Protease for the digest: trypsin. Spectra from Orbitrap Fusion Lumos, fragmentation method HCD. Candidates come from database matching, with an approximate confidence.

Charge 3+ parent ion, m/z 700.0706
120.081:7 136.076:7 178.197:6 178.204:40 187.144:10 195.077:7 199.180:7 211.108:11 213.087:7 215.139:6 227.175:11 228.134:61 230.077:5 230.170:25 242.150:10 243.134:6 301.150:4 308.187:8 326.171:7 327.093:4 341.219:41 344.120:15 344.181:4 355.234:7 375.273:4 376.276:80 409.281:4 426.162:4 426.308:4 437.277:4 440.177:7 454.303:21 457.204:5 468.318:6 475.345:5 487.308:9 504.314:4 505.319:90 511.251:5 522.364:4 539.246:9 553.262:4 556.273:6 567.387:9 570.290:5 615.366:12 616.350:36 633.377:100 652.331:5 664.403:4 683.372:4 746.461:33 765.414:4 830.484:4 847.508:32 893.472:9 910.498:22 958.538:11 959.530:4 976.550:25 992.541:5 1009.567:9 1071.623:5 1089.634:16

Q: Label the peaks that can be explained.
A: [(376.276, "y1 +K[TMT6plex]"), (505.319, "y2 +E"), (633.377, "y3 +Q"), (746.461, "y4 +L"), (847.508, "y5 +T"), (976.550, "y6 +E"), (1089.634, "y7 +L"), (228.134, "b2 +VQ"), (341.219, "b3 +L"), (454.303, "b4 +L"), (567.387, "b5 +L"), (910.498, "b9"), (1009.567, "b10 +V"), (487.308, "y2-H2O"), (615.366, "y3-H2O"), (616.350, "y3-NH3"), (308.187, "y3-H2O^2+"), (830.484, "y5-NH3"), (958.538, "y6-H2O"), (959.530, "y6-NH3"), (1071.623, "y7-H2O"), (211.108, "b2-NH3"), (437.277, "b4-NH3"), (664.403, "b6-NH3"), (893.472, "b9-NH3"), (992.541, "b10-NH3"), (426.308, "a4"), (187.144, "internal TL-CO"), (199.180, "internal LL-CO"), (215.139, "internal TL"), (227.175, "internal LL"), (230.077, "internal GGD"), (242.150, "internal QL"), (243.134, "internal LE"), (326.171, "internal LET-H2O"), (344.120, "internal NGGD"), (344.181, "internal LET"), (355.234, "internal QLL"), (468.318, "internal QLLL"), (230.170, "whole tag")]

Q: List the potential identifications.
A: {"VQLLLNGGDVLETLQEK[TMT6plex]": "99%"}

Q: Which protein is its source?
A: Glutamate--cysteine ligase catalytic subunit (Gclc, P97494), residues 65 to 81.